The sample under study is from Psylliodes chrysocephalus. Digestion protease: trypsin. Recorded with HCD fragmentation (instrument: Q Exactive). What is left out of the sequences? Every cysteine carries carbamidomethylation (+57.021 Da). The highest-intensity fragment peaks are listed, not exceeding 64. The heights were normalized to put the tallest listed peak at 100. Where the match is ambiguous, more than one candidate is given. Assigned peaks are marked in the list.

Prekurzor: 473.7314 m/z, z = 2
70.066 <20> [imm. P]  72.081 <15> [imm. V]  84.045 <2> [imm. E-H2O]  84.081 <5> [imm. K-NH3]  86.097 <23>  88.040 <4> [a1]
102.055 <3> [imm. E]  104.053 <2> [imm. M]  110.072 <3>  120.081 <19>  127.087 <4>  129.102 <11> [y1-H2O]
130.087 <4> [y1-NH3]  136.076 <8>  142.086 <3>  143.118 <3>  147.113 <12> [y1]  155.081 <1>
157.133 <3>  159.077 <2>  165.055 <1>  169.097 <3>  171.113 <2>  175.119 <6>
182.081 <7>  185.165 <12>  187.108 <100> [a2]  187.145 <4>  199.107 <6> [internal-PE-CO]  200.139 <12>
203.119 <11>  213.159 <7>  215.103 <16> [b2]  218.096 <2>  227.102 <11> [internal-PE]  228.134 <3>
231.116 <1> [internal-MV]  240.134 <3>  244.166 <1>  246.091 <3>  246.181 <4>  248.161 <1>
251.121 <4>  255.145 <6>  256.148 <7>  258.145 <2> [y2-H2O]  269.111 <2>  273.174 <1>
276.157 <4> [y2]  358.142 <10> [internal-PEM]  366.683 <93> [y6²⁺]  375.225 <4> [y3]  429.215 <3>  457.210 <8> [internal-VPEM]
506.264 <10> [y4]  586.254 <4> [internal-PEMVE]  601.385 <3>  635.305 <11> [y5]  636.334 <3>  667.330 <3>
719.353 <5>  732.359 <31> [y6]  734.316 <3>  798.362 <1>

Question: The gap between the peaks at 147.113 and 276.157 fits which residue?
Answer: The spacing of 129.044 matches glutamate (E), whose residue mass is 129.043.

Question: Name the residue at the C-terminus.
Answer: K (lysine).

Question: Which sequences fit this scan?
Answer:
- DVPEMVEK (99%)

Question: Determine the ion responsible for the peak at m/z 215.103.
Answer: The signal at m/z 215.103 corresponds to b2, namely the first 2 residues (DV), charge 1+.

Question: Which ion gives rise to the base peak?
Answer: m/z: 187.108 | Ion: a2 | Description: the first 2 residues (DV), charge 1+, minus CO

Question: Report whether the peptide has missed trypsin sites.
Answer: Count: 0.